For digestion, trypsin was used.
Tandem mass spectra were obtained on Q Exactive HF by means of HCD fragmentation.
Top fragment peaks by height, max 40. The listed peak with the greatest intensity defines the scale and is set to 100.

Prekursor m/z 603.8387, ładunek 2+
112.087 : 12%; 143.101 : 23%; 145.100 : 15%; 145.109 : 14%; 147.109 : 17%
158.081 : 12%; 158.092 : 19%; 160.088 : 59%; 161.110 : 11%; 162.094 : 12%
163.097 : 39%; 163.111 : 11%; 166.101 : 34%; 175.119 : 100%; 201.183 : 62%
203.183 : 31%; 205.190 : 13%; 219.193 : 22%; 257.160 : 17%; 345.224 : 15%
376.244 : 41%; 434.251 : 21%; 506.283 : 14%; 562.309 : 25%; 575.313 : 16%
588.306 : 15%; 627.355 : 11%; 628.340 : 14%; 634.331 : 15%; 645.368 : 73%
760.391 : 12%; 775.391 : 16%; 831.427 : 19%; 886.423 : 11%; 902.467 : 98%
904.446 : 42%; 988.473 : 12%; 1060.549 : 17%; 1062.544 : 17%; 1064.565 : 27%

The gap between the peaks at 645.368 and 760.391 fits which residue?
The gap is 115.023, which matches aspartate (D), residue mass 115.027.

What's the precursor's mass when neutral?
It is 1205.663 Da, since (m/z − 1.00728) × 2 gives that value.

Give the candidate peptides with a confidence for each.
(itraq8)-AADQGVSVR (high, 99%)

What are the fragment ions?
175.119 → y1
645.368 → y6
760.391 → y7
831.427 → y8
376.244 → b1
562.309 → b3
158.092 → y1-17
257.160 → y2-17
627.355 → y6-18
628.340 → y6-17
112.087 → imm R-17

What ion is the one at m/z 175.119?
The signal at m/z 175.119 corresponds to y1, namely the last residue (R), charge 1+.